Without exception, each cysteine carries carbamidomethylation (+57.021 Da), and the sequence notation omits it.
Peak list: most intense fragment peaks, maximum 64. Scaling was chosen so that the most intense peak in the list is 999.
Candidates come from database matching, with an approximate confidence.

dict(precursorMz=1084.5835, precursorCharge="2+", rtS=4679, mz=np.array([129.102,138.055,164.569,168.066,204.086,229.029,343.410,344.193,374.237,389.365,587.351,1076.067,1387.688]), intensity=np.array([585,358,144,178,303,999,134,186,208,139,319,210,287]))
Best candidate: KQSPINIDEDLTQVNVNLK (tentative, 60%)
Observed mass: 2167.152 Da
Explained peaks: 129.102 y1-18 | 344.193 b3 | 374.237 y3 | 587.351 y5 | 1076.067 prec-17^2 | 1387.688 y12

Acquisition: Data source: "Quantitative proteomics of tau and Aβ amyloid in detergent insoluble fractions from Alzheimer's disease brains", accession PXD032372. This sample is of Homo sapiens origin. Experimental condition: material: frontal cortex; clinical group: Alzheimer's disease. Proteins were subjected to digestion with Lys-N. MS2 spectra: HCD, acquired on Orbitrap Eclipse.